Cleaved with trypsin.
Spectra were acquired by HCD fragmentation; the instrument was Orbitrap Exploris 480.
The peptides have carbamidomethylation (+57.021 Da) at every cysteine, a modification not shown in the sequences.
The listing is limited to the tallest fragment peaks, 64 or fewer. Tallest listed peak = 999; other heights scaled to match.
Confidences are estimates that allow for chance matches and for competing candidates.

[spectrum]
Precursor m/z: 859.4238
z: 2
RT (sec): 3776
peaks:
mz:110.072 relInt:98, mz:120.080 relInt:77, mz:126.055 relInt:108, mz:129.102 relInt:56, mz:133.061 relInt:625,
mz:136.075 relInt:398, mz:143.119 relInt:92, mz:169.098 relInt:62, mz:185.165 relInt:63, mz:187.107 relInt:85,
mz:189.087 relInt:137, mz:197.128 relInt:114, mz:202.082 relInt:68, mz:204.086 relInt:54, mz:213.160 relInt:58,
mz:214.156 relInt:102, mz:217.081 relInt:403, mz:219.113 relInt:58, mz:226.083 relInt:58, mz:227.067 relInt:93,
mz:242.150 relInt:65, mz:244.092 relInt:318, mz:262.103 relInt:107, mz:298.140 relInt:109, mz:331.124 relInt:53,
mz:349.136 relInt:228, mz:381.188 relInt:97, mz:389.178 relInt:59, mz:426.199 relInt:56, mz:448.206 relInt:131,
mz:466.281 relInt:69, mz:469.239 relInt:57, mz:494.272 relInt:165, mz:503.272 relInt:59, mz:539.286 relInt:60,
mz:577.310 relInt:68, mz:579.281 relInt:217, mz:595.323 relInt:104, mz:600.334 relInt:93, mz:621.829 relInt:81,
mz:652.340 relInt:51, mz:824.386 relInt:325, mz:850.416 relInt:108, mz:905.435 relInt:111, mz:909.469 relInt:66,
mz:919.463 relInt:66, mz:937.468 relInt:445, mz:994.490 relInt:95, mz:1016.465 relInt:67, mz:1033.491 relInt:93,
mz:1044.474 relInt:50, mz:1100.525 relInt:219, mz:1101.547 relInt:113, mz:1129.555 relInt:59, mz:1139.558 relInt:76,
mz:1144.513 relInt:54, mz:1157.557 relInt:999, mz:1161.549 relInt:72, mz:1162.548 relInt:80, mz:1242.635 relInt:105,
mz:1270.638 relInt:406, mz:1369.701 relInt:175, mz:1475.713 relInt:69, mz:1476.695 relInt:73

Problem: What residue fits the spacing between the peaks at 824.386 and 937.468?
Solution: The peaks are 113.082 apart, matching leucine or isoleucine (L/I) with residue mass 113.084.

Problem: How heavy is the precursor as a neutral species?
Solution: 1716.833 Da, i.e. (m/z − 1.00728) × 2.

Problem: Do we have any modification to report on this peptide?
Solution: Negative.

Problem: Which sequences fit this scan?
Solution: VGSHITGGDIYGIVSEN
ID confidence: near certain, 99%

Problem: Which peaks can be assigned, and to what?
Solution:
| m/z | ion |
|---|---|
| 110.072 | immonium H |
| 129.102 | a2 |
| 133.061 | y1 |
| 136.075 | immonium Y |
| 169.098 | int VS-H2O |
| 185.165 | int IV-CO |
| 187.107 | int VS |
| 189.087 | int SE-CO |
| 213.160 | int IV |
| 217.081 | int SE |
| 244.092 | y2-H2O |
| 262.103 | y2 |
| 331.124 | y3-H2O |
| 349.136 | y3 |
| 381.188 | b4 |
| 448.206 | y4 |
| 469.239 | b10 2+ |
| 494.272 | b5 |
| 577.310 | b6-H2O |
| 579.281 | b12 2+ |
| 595.323 | b6 |
| 652.340 | b7 |
| 824.386 | b9 |
| 850.416 | precursor-H2O 2+ |
| 919.463 | b10-H2O |
| 937.468 | b10 |
| 1100.525 | b11 |
| 1129.555 | a12 |
| 1139.558 | b12-H2O |
| 1157.557 | b12 |
| 1270.638 | b13 |
| 1369.701 | b14 |

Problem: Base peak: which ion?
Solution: The annotation at m/z 1157.557 is b12, which stands for the first 12 residues (VGSHITGGDIYG), charge 1+.

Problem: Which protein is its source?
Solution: V-type proton ATPase catalytic subunit A (ATP6V1A, P38606), residues 143 to 159.

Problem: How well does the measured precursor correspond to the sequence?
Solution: By calculation the m/z is 859.4232, which means an error of +0.7 ppm.